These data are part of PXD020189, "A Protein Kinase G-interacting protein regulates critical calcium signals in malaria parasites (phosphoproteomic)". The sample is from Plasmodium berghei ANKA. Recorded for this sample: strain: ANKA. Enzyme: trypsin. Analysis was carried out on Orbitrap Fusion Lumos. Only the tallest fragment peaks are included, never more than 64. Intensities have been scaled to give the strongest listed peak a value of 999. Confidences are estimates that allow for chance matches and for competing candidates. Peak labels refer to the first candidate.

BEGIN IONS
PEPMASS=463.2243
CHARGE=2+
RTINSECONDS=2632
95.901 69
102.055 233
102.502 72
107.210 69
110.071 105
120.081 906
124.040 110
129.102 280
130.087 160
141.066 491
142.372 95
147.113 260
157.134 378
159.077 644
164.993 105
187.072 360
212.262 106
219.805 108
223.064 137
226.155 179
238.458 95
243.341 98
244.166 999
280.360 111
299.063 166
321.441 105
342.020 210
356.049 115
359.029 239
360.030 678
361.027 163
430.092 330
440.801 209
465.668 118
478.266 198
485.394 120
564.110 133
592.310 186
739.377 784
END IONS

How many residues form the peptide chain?
8 residues.

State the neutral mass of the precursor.
The value is 924.434 Da, the product of (m/z − 1.00728) and 2.

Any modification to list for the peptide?
None.

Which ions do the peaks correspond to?
147.113 -> y1 +K, 244.166 -> y2 +P, 478.266 -> y4 +SF, 592.310 -> y5 +N, 739.377 -> y6 +F, 187.072 -> b2 +GE, 129.102 -> y1-H2O, 130.087 -> y1-NH3, 226.155 -> y2-H2O, 159.077 -> a2, 102.055 -> imm E, 120.081 -> imm F

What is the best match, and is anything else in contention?
GEFNSFPK
ID confidence: confident

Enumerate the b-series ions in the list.
b2.